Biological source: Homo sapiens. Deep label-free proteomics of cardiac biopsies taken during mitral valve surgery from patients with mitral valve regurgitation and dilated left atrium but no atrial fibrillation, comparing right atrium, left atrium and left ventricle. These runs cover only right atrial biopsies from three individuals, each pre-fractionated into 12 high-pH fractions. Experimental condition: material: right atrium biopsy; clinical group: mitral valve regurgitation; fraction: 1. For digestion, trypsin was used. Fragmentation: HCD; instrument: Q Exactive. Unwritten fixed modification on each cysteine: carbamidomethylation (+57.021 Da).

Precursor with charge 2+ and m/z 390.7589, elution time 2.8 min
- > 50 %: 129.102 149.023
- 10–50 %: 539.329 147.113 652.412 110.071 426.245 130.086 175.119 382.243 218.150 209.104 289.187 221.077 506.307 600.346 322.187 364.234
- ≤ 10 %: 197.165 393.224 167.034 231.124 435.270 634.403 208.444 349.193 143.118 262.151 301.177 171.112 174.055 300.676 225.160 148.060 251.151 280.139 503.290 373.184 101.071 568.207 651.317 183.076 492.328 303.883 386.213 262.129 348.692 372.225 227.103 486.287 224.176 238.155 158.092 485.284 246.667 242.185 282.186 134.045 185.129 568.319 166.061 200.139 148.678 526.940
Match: KLIHAAK 99%
Calculated mass: 779.5018 Da
Bond coverage: 6 of 6
Measured neutral mass: 779.503 Da
Order not fixed by the main ion series: none
Fragment assignments: imm. H = 110.07, y1-H2O = 129.10, y1-NH3 = 130.09, y1 = 147.11, y2-H2O = 200.14, y2 = 218.15, b2-H2O = 224.18, b2-NH3 = 225.16, b4-NH3 2+ = 238.16, b2 = 242.19, b4 2+ = 246.67, internal-HAA = 280.14, b5 2+ = 282.19, y3 = 289.19, internal-IHA = 322.19, internal-LIH = 364.23, parent-NH3 2+ = 382.24, internal-IHAA = 393.22, y4 = 426.25, internal-LIHA = 435.27, b4 = 492.33, y5 = 539.33, b6 = 634.40, y6 = 652.41